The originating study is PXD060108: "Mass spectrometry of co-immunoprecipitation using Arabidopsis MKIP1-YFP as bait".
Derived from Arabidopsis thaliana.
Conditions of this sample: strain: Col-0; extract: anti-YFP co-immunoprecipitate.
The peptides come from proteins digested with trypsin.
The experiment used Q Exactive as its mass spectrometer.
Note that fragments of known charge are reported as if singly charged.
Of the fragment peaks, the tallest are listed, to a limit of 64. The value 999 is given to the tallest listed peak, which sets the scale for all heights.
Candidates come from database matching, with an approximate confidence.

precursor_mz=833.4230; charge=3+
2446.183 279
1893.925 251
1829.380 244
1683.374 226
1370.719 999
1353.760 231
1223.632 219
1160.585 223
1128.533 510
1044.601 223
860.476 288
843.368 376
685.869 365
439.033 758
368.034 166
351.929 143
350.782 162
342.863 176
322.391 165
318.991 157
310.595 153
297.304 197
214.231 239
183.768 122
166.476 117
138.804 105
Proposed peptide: AHTDM[Oxidation]VTAIATPIDNADIIVSASR (prob. 60%)
Peak identities: 685.869 y13 2+ | 843.368 b8 | 860.476 y8 | 1128.533 b11 | 1160.585 y11 | 1370.719 y13